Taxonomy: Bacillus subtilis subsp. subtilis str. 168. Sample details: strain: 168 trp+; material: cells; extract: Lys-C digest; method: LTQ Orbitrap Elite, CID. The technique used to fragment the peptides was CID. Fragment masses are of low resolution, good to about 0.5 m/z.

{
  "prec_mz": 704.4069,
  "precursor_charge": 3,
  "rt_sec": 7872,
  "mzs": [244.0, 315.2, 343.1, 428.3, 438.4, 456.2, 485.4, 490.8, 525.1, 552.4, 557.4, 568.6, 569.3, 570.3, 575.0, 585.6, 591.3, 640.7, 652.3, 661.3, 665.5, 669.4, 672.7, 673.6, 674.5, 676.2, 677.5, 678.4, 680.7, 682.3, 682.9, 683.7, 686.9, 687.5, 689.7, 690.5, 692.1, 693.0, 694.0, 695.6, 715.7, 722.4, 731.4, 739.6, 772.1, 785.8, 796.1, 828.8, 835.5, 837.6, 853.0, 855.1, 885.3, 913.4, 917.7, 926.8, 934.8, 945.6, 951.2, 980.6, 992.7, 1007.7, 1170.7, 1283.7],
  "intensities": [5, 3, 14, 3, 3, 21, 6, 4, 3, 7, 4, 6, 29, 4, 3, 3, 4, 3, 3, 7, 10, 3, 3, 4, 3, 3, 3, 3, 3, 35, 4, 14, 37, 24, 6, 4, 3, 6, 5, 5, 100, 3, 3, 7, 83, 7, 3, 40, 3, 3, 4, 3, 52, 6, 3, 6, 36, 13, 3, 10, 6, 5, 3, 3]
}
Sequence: (cam)-ADVLLLGPQVRYMLPQLK (confidence 70%)
Ion assignments: 244.0 b2; 315.2 a3; 343.1 b3; 456.2 b4; 485.4 y4; 569.3 b5; 570.3 b5 M+1; 665.5 b6-NH3; 682.3 b6; 683.7 b12-NH3²⁺; 686.9 y11²⁺; 692.1 b12²⁺; 715.7 y12²⁺; 739.6 b7; 772.1 y13²⁺; 828.8 y14²⁺; 885.3 y15²⁺; 934.8 y16²⁺